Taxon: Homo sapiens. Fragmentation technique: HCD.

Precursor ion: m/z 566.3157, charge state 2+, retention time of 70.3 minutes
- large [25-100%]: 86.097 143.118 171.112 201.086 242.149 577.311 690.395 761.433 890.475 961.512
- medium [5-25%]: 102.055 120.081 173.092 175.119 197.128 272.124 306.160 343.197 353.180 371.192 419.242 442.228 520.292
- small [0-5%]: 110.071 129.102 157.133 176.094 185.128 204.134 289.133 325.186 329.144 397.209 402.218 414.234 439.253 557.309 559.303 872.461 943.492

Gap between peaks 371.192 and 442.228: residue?
The observed gap, 71.036, agrees with the residue mass of alanine (A), 71.037.

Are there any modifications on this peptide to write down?
No, there is none to report.

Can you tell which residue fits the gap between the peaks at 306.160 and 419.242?
gap=113.082; residue=leucine or isoleucine (L/I); residue mass=113.084

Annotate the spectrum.
| m/z | ion |
|---|---|
| 86.097 | Imm-L/I |
| 102.055 | Imm-E |
| 143.118 | a(2) |
| 157.133 | internal LA-CO |
| 171.112 | b(2) |
| 173.092 | internal AE-CO |
| 175.119 | y(1) |
| 185.128 | internal LA |
| 201.086 | internal AE |
| 242.149 | b(3) |
| 272.124 | internal AEA |
| 289.133 | y(2)-NH3 |
| 306.160 | y(2) |
| 343.197 | a(4) |
| 353.180 | b(4)-H2O |
| 371.192 | b(4) |
| 402.218 | y(3)-NH3 |
| 414.234 | a(5) |
| 419.242 | y(3) |
| 442.228 | b(5) |
| 520.292 | y(4) |
| 557.309 | p-H2O++ |
| 559.303 | y(5)-H2O |
| 577.311 | y(5) |
| 690.395 | y(6) |
| 761.433 | y(7) |
| 872.461 | y(8)-H2O |
| 890.475 | y(8) |
| 961.512 | y(9) |

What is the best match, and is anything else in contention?
GLAEALGTLMR (0.99)